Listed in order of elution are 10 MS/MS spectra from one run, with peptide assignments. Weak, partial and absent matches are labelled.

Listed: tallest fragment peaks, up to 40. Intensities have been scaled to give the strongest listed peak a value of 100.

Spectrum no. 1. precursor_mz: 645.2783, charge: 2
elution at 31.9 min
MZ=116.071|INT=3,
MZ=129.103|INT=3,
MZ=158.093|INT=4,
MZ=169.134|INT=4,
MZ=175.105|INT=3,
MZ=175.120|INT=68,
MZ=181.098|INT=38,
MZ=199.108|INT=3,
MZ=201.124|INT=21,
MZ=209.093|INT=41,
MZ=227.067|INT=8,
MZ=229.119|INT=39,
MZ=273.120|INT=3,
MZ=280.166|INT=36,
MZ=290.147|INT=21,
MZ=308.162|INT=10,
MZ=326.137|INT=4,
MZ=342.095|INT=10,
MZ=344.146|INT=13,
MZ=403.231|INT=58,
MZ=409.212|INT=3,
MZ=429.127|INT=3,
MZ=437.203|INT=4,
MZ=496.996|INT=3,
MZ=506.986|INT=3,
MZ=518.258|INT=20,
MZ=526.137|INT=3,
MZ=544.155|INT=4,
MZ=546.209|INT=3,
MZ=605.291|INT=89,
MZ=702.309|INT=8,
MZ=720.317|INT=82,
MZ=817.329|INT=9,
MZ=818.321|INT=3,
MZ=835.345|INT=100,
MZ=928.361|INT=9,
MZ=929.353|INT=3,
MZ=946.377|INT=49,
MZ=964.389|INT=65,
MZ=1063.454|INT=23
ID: EPVQ[+0.9840]DDSDLDR
Chance of being right: 0.99
Modified residues: deamidation on Q4
Chemical formula: C51H80N14O25
Theoretical neutral mass: 1288.5419 Da
Peaks accounted for:
175.12: y1
290.15: y2
403.23: y3
518.26: y4
605.29: y5
720.32: y6
835.35: y7
964.39: y8
1063.45: y9
158.09: y1-17
273.12: y2-17
702.31: y6-18
817.33: y7-18
818.32: y7-17
946.38: y8-18
209.09: b2-18
308.16: b3-18
437.20: b4-18
199.11: a2
201.12: internal-VQ[+0.9840]-28
229.12: internal-VQ[+0.9840]
344.15: internal-VQ[+0.9840]D

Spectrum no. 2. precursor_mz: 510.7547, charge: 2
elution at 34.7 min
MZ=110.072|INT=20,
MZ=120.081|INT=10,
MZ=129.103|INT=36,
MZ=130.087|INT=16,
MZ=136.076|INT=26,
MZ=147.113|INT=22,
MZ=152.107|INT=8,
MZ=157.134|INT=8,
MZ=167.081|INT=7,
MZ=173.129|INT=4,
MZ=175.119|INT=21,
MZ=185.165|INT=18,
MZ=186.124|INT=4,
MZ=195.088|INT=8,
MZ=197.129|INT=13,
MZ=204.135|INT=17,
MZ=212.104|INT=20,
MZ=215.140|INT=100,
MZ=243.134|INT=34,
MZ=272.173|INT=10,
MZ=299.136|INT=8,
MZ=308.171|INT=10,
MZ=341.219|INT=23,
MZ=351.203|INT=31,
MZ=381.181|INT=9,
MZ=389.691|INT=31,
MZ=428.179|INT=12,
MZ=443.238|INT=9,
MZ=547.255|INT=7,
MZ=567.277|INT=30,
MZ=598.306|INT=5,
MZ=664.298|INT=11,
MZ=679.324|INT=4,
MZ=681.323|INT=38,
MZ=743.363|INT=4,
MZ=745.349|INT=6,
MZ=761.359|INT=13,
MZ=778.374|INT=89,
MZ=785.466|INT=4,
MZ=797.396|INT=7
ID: LEPNSEFGK
Chance of being right: 0.99
Modified residues: none
Chemical formula: C45H69N11O16
Theoretical neutral mass: 1019.4924 Da
Peaks accounted for:
147.11: y1
204.14: y2
351.20: y3
567.28: y5
681.32: y6
778.37: y7
389.69: y7^2
243.13: b2
129.10: y1-18
130.09: y1-17
186.12: y2-18
664.30: y6-17
381.18: y7-17^2
215.14: a2
212.10: internal-PN
299.14: internal-PNS
428.18: internal-EPNS
120.08: imm. F

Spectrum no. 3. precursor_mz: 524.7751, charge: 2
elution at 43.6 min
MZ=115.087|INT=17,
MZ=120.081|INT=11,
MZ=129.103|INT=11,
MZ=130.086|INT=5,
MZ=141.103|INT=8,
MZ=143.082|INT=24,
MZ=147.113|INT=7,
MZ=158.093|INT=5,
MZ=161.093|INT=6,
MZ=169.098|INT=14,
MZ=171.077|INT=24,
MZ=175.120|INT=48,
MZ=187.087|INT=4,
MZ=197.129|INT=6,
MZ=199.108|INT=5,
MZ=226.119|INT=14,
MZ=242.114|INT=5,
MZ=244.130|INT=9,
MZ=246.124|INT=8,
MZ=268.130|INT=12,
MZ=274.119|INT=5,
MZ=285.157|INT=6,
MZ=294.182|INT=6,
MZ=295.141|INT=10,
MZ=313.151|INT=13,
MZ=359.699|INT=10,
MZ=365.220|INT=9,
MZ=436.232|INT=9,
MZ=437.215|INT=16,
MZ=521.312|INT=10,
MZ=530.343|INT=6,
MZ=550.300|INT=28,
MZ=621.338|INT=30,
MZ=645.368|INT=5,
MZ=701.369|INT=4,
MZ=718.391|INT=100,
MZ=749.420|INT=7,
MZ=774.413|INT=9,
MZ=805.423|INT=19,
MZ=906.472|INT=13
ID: AATSPALFN[+0.9840]R
Chance of being right: 0.99
Modified residues: deamidation on N9
Chemical formula: C46H73N13O15
Theoretical neutral mass: 1047.5349 Da
Peaks accounted for:
175.12: y1
437.22: y3
550.30: y4
621.34: y5
718.39: y6
359.70: y6^2
805.42: y7
906.47: y8
143.08: b2
244.13: b3
158.09: y1-17
701.37: y6-17
226.12: b3-18
313.15: b4-18
115.09: a2
141.10: internal-PA-28
169.10: internal-PA
120.08: imm. F

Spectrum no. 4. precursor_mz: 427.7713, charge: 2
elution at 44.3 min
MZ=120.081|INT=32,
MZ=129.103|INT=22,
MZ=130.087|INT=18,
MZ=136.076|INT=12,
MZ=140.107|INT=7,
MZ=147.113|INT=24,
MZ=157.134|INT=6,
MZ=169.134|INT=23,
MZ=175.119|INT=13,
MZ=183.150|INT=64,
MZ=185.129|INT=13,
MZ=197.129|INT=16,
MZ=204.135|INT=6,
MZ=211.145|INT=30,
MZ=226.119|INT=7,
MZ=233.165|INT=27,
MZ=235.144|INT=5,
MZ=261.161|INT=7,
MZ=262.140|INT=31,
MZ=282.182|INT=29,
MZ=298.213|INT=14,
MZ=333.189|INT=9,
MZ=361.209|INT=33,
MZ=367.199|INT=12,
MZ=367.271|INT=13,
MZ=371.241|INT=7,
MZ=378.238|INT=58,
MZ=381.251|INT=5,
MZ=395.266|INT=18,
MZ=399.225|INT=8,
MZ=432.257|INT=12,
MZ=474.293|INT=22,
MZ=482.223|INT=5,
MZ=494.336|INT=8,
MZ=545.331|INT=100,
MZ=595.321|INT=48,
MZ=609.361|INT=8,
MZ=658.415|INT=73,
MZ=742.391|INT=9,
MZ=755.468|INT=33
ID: VPLAIVN[+0.9840]K
Chance of being right: 0.99
Modified residues: deamidation on N7
Chemical formula: C40H71N9O11
Theoretical neutral mass: 853.5273 Da
Peaks accounted for:
147.11: y1
262.14: y2
361.21: y3
474.29: y4
545.33: y5
658.42: y6
755.47: y7
378.24: y7^2
197.13: b2
381.25: b4
494.34: b5
129.10: y1-18
130.09: y1-17
169.13: a2
157.13: internal-LA-28
183.15: internal-PL-28
185.13: internal-LA
211.15: internal-PL
282.18: internal-PLA
298.21: internal-LAI
395.27: internal-PLAI
399.23: internal-AIVN[+0.9840]
609.36: internal-PLAIVN[+0.9840]

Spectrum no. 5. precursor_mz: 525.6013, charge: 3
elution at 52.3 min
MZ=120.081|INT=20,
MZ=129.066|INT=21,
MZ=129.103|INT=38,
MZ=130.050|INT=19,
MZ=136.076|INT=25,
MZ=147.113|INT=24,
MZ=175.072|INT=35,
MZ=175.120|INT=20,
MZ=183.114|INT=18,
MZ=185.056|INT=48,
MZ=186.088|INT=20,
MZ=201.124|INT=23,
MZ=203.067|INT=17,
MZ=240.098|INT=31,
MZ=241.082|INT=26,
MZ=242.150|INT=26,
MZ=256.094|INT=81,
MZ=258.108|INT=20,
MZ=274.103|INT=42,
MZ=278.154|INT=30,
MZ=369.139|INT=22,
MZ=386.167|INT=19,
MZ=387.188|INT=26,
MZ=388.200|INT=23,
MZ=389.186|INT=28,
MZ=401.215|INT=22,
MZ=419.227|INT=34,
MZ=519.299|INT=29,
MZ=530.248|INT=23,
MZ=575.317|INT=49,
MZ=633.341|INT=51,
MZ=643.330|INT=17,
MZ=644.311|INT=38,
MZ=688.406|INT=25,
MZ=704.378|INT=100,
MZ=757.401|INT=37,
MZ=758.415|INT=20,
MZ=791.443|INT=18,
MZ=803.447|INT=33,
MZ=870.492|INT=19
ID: DSAIQQ[+0.9840]QVANLQMK
Chance of being right: 0.35
Runners-up: DSAIQ[+0.9840]QQVANLQMK (confidence 0.35); DSAIQQQ[+0.9840]VANLQMK (confidence 0.25)
Same sequence; the site is what is uncertain.
Peaks accounted for (top candidate):
147.11: y1
278.15: y2
519.30: y4
633.34: y5
704.38: y6
803.45: y7
203.07: b2
274.10: b3
387.19: b4
129.10: y1-18
388.20: y3-18
389.19: y3-17
185.06: b2-18
256.09: b3-18
175.07: a2
186.09: internal-AN
242.15: internal-IQ
258.11: internal-QQ[+0.9840]
386.17: internal-QQ[+0.9840]Q

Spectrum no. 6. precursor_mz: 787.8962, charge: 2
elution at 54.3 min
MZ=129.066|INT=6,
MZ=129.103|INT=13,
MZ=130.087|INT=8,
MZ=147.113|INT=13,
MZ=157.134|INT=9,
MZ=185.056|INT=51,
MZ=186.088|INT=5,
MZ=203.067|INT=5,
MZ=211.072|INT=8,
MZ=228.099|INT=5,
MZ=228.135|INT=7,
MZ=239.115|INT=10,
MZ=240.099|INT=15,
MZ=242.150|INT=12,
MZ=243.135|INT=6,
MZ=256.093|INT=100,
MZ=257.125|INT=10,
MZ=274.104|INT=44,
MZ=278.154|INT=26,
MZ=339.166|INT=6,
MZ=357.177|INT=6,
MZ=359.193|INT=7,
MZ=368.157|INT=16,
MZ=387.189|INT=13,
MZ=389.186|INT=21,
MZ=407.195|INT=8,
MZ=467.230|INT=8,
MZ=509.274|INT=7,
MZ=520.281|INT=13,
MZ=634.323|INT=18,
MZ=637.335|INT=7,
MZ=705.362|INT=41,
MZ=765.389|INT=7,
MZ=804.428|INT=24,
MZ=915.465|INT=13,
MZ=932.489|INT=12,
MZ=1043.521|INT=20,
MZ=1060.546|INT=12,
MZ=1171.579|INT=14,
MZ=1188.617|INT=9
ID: DSAIQQQVANLQ[+0.9840]MK
Chance of being right: 0.99
Modified residues: deamidation on Q12
Chemical formula: C65H111N19O24S
Theoretical neutral mass: 1573.7770 Da
Peaks accounted for:
147.11: y1
278.15: y2
407.20: y3
520.28: y4
634.32: y5
705.36: y6
804.43: y7
932.49: y8
1060.55: y9
1188.62: y10
203.07: b2
274.10: b3
387.19: b4
129.10: y1-18
130.09: y1-17
389.19: y3-18
915.47: y8-17
1043.52: y9-17
1171.58: y10-17
185.06: b2-18
256.09: b3-18
359.19: a4
186.09: internal-AN
228.14: internal-QV
242.15: internal-IQ
243.14: internal-LQ[+0.9840]
257.13: internal-QQ
357.18: internal-NLQ[+0.9840]

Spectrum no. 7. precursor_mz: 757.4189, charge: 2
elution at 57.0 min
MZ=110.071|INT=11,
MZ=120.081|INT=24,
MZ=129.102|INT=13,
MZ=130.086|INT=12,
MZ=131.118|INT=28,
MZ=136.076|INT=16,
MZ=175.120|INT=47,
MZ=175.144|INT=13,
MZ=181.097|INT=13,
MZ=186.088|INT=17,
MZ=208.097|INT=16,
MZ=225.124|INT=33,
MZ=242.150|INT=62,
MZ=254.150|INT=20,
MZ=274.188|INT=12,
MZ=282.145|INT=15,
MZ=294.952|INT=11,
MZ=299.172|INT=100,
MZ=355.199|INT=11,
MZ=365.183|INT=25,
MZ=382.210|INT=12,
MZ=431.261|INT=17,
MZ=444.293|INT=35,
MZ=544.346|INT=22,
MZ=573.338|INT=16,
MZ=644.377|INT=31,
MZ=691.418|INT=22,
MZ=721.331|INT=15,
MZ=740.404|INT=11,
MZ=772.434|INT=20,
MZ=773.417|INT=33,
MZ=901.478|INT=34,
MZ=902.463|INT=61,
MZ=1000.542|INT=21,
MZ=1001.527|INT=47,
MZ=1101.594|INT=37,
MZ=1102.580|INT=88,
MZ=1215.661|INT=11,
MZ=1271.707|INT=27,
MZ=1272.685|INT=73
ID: IQGLTVEQ[+0.9840]AEAVVR
Chance of being right: 0.99
Modified residues: deamidation on Q8
Chemical formula: C65H112N18O23
Theoretical neutral mass: 1512.8148 Da
Peaks accounted for:
175.12: y1
274.19: y2
444.29: y4
573.34: y5
644.38: y6
773.42: y7
902.46: y8
1001.53: y9
1102.58: y10
1215.66: y11
1272.69: y12
242.15: b2
299.17: b3
225.12: b2-17
282.15: b3-17
186.09: internal-QG

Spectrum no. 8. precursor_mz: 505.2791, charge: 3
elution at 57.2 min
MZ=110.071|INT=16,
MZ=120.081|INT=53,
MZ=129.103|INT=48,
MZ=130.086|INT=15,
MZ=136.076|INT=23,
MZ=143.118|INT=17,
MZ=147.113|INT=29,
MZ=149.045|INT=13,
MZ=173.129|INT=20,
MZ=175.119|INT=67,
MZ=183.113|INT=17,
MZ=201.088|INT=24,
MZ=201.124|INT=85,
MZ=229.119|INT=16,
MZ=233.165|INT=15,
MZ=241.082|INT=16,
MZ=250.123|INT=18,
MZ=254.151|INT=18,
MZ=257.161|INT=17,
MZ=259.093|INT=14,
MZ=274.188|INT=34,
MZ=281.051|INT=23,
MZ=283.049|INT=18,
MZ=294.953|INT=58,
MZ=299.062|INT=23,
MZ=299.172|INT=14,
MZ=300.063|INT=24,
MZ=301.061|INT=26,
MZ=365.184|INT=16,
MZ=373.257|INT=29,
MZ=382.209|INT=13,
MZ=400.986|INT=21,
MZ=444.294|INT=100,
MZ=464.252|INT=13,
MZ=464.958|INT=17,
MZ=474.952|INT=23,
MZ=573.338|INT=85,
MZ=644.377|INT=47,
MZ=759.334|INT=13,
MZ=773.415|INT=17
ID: IQGLTVEQ[+0.9840]AEAVVR
Chance of being right: 0.95
Modified residues: deamidation on Q8
Chemical formula: C65H112N18O23
Theoretical neutral mass: 1512.8148 Da
Peaks accounted for:
175.12: y1
274.19: y2
373.26: y3
444.29: y4
573.34: y5
644.38: y6
773.42: y7
299.17: b3
257.16: y2-17

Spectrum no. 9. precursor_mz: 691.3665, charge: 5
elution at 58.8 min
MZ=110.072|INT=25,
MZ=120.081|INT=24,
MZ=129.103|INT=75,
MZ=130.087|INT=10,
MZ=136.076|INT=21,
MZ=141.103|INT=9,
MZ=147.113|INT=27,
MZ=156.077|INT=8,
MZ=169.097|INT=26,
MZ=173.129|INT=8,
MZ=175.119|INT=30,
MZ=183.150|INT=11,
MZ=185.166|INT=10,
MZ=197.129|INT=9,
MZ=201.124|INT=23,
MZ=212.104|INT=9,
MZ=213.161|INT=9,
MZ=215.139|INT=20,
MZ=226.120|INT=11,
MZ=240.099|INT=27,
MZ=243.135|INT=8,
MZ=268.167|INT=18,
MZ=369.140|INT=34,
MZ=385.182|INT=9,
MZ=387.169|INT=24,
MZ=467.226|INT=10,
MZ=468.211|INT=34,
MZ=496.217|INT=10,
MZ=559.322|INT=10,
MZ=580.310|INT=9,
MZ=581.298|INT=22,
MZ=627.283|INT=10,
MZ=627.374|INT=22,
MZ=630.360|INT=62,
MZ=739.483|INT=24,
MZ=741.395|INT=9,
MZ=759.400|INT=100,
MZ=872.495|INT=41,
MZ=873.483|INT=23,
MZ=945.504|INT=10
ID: QQEVIADKQMSVKEDLDKVEPAVIEAQNAVK
Chance of being right: 0.60
Peaks accounted for:
147.11: y1
559.32: y5
630.36: y6
759.40: y7
872.50: y8
129.10: y1-18
130.09: y1-17
741.40: y7-18
240.10: b2-17
369.14: b3-17
467.23: b4-18
468.21: b4-17
580.31: b5-18
581.30: b5-17
141.10: internal-PA-28
169.10: internal-PA
185.17: internal-VI-28
213.16: internal-VI
215.14: internal-IE-28
243.14: internal-IE
268.17: internal-PAV
385.18: internal-AQNA

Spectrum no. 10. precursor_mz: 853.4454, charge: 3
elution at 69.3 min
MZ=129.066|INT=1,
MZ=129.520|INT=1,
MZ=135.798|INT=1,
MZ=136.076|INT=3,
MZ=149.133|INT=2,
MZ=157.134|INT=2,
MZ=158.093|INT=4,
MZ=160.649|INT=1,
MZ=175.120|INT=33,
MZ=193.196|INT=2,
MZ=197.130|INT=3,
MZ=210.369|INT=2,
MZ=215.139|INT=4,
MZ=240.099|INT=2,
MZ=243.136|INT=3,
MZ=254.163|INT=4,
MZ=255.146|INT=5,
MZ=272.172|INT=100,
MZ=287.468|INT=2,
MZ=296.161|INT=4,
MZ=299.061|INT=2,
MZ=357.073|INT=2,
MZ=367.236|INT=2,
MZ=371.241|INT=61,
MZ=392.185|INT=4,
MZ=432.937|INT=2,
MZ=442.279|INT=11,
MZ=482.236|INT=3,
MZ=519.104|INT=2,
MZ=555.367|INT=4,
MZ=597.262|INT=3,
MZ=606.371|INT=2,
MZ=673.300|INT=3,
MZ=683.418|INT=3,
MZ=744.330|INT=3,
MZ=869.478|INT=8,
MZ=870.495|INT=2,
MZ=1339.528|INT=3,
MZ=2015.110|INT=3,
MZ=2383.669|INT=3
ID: EIAVGDSEGQIVIYDVGEQIAVPR via the M+1 peak
Chance of being right: 0.90
Modified residues: none
Chemical formula: C112H181N29O39
Theoretical neutral mass: 2556.3071 Da
Peaks accounted for:
175.12: y1
272.17: y2
371.24: y3
442.28: y4
555.37: y5
683.42: y6
869.48: y8
243.14: b2
158.09: y1-17
254.16: y2-18
255.15: y2-17
296.16: b3-18
215.14: a2
197.13: internal-VP
392.19: internal-IYD
136.08: imm. Y

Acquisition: The sample originates from Homo sapiens. Digestion enzyme: trypsin. The peptide ions were fragmented by HCD.